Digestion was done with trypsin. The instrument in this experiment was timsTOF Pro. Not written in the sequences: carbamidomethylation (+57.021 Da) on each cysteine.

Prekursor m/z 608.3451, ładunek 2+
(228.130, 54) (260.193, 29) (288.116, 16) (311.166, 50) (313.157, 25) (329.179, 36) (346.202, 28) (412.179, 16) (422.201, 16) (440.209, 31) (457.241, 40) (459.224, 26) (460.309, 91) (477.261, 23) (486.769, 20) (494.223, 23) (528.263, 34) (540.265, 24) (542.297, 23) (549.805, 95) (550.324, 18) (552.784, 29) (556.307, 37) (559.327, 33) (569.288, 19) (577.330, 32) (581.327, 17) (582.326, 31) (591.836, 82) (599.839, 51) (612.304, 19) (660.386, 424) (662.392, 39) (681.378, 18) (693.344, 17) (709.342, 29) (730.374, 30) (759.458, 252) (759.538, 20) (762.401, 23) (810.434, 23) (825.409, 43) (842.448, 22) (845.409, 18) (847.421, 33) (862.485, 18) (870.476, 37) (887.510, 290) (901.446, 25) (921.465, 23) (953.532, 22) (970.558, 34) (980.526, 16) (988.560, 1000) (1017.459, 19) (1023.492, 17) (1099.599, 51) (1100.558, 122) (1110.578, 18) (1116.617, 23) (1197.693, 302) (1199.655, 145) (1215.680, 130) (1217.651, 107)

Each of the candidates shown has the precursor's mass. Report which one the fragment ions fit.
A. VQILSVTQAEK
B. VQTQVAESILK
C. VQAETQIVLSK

Which one? B, VQTQVAESILK. b and y ion matches: 4 for A, 11 for B and 3 for C.

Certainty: 99%
Peak labels: 260.193 -> y2, 460.309 -> y4, 660.386 -> y6, 759.458 -> y7, 887.510 -> y8, 988.560 -> y9, 1116.617 -> y10, 228.130 -> b2, 329.179 -> b3, 457.241 -> b4, 556.307 -> b5, 870.476 -> y8-NH3, 970.558 -> y9-H2O, 1099.599 -> y10-NH3, 549.805 -> y10-H2O²⁺, 311.166 -> b3-H2O, 440.209 -> b4-NH3, 825.409 -> b8-H2O, 599.839 -> precursor-NH3²⁺, 1215.680 -> precursor, 288.116 -> int. AES